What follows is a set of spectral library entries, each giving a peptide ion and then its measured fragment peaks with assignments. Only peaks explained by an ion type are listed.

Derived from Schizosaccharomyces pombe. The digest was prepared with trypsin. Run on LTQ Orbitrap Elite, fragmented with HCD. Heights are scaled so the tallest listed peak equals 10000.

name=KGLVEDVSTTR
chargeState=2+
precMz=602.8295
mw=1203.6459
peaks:
mz=175.120 rel_int=2538 id=y1
mz=299.207 rel_int=1413 id=b3
mz=370.279 rel_int=1740 id=a4
mz=398.276 rel_int=2580 id=b4
mz=527.316 rel_int=2382 id=b5
mz=563.316 rel_int=3189 id=y5
mz=594.313 rel_int=6555 id=parent-NH3²⁺
mz=642.347 rel_int=2328 id=b6
mz=678.343 rel_int=3990 id=y6
mz=807.385 rel_int=8539 id=y7
mz=906.444 rel_int=4146 id=y8
mz=1030.537 rel_int=2013 id=b10
mz=1076.556 rel_int=10000 id=y10
$$$$
Probability correct: 0.99

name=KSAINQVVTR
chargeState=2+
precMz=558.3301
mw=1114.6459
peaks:
mz=175.118 rel_int=810 id=y1
mz=198.124 rel_int=773 id=b2-H2O
mz=216.135 rel_int=1491 id=b2
mz=259.140 rel_int=509 id=y2-NH3
mz=276.166 rel_int=618 id=y2
mz=287.170 rel_int=449 id=b3
mz=372.260 rel_int=558 id=a4
mz=375.236 rel_int=1016 id=y3
mz=382.245 rel_int=300 id=b4-H2O
mz=383.231 rel_int=209 id=b4-NH3
mz=400.254 rel_int=1280 id=b4
mz=474.303 rel_int=685 id=y4
mz=497.268 rel_int=381 id=b5-NH3
mz=549.326 rel_int=3587 id=parent-H2O²⁺
mz=549.819 rel_int=7844 id=parent-NH3²⁺
mz=602.362 rel_int=1232 id=y5
mz=716.406 rel_int=4659 id=y6
mz=724.406 rel_int=193 id=b7-NH3
mz=741.420 rel_int=596 id=b7
mz=823.459 rel_int=198 id=b8-NH3
mz=829.490 rel_int=2456 id=y7
mz=840.485 rel_int=343 id=b8
mz=900.525 rel_int=4572 id=y8
mz=969.554 rel_int=702 id=y9-H2O
mz=987.557 rel_int=10000 id=y9
$$$$
Probability correct: 0.99